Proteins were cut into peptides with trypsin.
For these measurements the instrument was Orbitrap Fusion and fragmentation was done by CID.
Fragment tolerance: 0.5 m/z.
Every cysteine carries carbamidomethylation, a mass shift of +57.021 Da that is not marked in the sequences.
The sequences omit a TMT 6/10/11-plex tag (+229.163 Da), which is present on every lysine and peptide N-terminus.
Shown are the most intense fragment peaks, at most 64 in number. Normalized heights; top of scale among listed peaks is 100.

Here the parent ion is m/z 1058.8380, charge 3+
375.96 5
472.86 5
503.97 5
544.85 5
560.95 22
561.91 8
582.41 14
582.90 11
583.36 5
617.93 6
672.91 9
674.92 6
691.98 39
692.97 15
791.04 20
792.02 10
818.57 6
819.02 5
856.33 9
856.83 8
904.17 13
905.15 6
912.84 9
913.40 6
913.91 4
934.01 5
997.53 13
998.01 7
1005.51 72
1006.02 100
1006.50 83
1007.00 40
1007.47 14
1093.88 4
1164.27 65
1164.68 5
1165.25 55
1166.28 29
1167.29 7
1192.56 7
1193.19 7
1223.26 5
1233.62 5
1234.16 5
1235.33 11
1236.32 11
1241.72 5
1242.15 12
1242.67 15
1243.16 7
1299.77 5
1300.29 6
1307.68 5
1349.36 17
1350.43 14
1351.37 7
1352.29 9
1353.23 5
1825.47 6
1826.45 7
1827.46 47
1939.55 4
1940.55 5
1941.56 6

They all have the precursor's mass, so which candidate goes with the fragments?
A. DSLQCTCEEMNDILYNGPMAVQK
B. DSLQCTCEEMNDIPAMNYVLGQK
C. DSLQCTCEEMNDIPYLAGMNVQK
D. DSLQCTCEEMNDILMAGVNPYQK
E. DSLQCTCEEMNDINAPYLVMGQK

Choice E (DSLQCTCEEMNDINAPYLVMGQK).

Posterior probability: 99%
Peak labels:
y1+: 375.96
y2+: 503.97
b3+: 544.85
y3+: 560.95
y3+ 13C: 561.91
y8++: 582.41
y9++: 617.93
b4+: 672.91
y4+: 691.98
y4+ 13C: 692.97
y5+: 791.04
y5+ 13C: 792.02
y6+: 904.17
y6+ 13C: 905.15
b6+: 934.01
b15++: 1006.02
y8+: 1164.27
b8+: 1223.26
y9+: 1235.33
y9+ 13C: 1236.32
b19++: 1241.72
y19-NH3++ or y19-H2O++: 1242.67
b20++: 1307.68
y10+: 1349.36
y10+ 13C: 1350.43
b9+: 1352.29
b9+ 13C: 1353.23
b13+: 1825.47
b13+ 13C: 1826.45
b14+: 1939.55
b14+ 13C: 1940.55